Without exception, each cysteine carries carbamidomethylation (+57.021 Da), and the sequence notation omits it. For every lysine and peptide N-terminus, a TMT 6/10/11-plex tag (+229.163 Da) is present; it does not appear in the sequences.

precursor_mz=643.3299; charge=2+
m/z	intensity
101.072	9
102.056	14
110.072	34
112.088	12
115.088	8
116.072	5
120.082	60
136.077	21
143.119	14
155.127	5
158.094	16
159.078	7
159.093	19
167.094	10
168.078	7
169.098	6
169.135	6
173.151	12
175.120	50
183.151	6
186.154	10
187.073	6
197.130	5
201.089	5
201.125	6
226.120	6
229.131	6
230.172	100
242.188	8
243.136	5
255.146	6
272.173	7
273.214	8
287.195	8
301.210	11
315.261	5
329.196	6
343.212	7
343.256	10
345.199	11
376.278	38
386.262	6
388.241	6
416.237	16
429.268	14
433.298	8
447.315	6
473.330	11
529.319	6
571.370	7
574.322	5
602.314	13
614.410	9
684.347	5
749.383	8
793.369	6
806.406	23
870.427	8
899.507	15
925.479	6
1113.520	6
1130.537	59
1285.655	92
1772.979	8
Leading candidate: GEWFGFSAR
Estimated confidence: 99%
Also possible: none
Mods: only the fixed ones
Monoisotopic mass: 1284.6454 Da
Backbone bonds with an ion: 6 of 8
Source protein: ABC-type transporter, periplasmic component: FeTfamily (H16_A0759, Q0KDL4)
Position in protein: 121-129
Taxon: Cupriavidus necator
Specificity: one end was not made by the enzyme
Residues the ladder does not order: F6-A8
Labelled peaks:
230.172 → intact tag
1285.655 → precursor
120.082 → immonium F
175.120 → y1
806.406 → b5
159.093 → immonium W
158.094 → y1-NH3
416.237 → b2
102.056 → immonium E
602.314 → b3
112.088 → immonium R-NH3
749.383 → b4
870.427 → y7
287.195 → b1
229.131 → y2-NH3
388.241 → a2
574.322 → a3
684.347 → y6

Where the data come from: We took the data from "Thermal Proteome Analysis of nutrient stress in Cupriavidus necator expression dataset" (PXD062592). organism=Cupriavidus necator H16. Peptides were produced with trypsin as the protease. Mass spectrometer used: Q Exactive. Peaks come from MaxQuant's processed lists, in which most multiply charged fragments are given as 1+.